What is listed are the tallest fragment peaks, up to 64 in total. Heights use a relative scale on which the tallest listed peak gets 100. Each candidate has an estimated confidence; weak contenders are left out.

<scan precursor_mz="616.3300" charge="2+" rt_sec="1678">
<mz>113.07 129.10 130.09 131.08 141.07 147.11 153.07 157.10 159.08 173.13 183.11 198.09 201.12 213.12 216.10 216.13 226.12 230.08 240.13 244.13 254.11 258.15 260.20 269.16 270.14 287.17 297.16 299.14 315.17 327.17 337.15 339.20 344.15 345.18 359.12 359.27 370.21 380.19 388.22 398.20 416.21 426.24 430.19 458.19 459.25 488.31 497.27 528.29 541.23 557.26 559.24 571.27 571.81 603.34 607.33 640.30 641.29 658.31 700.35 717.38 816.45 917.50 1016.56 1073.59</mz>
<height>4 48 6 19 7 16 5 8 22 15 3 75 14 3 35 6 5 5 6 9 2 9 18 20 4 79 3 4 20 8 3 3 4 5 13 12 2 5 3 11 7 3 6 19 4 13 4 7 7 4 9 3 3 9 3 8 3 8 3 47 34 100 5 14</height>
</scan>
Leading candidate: ASGVTVNDEVIK
Confidence: 0.99
PTMs: none; Elemental formula: C52H90N14O20; Calculated monoisotopic mass: 1230.6456 Da; Error: -0.1 ppm; Cleavages seen: 10 of 11; Precursor neutral mass: 1230.645 Da; Order not fixed by the main ion series: A1-S2
Fragment annotation:
- y1-18, 129.10
- y1-17, 130.09
- a2, 131.08
- b2-18, 141.07
- y1, 147.11
- int GV, 157.10
- b2, 159.08
- int VT-28, 173.13
- int VT-18, 183.11
- b3-18, 198.09
- int VT, 201.12
- b3, 216.10
- int SGV-18, 226.12
- int ND, 230.08
- int GVT-18, 240.13
- int SGV, 244.13
- int GVT, 258.15
- y2, 260.20
- a4, 287.17
- b4-18, 297.16
- b4, 315.17
- int DEV, 344.15
- int SGVT, 345.18
- int NDE, 359.12
- y3, 359.27
- a5, 388.22
- b5-18, 398.20
- b5, 416.21
- int TVND, 430.19
- int VNDE, 458.19
- y8^2, 459.25
- y4, 488.31
- b6-18, 497.27
- y10-18^2, 528.29
- y11-18^2, 571.81
- y5, 603.34
- precursor-18^2, 607.33
- y6-17, 700.35
- y6, 717.38
- y7, 816.45
- y8, 917.50
- y9, 1016.56
- y10, 1073.59

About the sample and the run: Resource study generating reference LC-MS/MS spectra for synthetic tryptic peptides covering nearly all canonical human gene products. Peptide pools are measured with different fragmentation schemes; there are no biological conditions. The sample: run type: standard. Method used for fragmentation: HCD. The sample consists of synthetic peptides.